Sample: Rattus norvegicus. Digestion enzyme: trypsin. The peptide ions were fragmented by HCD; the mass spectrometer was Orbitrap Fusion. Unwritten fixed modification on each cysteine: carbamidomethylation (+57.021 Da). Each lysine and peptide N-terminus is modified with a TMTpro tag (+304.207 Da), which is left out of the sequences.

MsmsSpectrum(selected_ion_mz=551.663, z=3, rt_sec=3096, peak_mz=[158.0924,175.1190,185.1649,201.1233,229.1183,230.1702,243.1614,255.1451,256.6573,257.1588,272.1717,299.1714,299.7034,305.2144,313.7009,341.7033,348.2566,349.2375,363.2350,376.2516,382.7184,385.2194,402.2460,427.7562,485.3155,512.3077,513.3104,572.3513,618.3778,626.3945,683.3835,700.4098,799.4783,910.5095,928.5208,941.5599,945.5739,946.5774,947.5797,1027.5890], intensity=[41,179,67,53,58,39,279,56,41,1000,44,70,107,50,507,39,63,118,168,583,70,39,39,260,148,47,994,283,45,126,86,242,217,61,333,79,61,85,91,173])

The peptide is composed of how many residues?
12 amino acid residues.

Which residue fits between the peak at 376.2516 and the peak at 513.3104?
For a gap of 137.0588, the match is histidine (H), with residue mass 137.0589.

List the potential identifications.
AHLVEVQGLQVR [99%]

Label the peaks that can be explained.
158.0924 is y1-NH3+ | 175.1190 is y1+ | 201.1233 is VE-CO internal | 229.1183 is VE internal | 257.1588 is b2++ | 299.1714 is QGL internal | 305.2144 is cleaved tag | 313.7009 is b3++ | 348.2566 is a1+ | 363.2350 is b4++ | 376.2516 is b1+ | 385.2194 is y3-NH3+ | 402.2460 is y3+ | 427.7562 is b5++ | 485.3155 is a2+ | 513.3104 is b2+ | 572.3513 is y5+ | 626.3945 is b3+ | 683.3835 is y6-NH3+ | 700.4098 is y6+ | 799.4783 is y7+ | 910.5095 is y8-H2O+ | 928.5208 is y8+ | 1027.5890 is y9+

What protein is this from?
Neurabin-1 (Ppp1r9a, O35867), residues 799 to 810.

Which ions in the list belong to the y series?
y1, y3, y5, y6, y7, y8 and y9.

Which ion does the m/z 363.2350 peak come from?
The peak at m/z 363.2350 belongs to b4++, i.e. the first 4 residues (AHLV), charge 2+.